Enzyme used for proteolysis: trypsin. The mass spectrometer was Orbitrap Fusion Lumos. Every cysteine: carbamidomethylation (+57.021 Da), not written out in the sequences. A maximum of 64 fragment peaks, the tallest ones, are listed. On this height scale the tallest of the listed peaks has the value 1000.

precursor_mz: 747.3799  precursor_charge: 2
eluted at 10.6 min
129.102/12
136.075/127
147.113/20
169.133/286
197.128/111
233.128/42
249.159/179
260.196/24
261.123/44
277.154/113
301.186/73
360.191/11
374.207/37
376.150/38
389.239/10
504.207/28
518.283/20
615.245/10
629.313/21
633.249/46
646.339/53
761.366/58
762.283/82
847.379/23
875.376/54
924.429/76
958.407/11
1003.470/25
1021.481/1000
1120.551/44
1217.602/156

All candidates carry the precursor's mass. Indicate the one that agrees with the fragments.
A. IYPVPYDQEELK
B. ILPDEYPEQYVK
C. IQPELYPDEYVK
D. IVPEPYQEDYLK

A

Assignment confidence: very strong
Annotated peaks:
147.113: y1
260.196: y2
389.239: y3
518.283: y4
646.339: y5
761.366: y6
924.429: y7
1021.481: y8
1120.551: y9
1217.602: y10
277.154: b2
374.207: b3
129.102: y1-H2O
629.313: y5-NH3
1003.470: y8-H2O
249.159: a2
169.133: internal-PV-CO
197.128: internal-PV
233.128: internal-YP-CO
261.123: internal-YP
360.191: internal-YPV
376.150: internal-PYD
504.207: internal-PYDQ
633.249: internal-PYDQE
136.075: immonium Y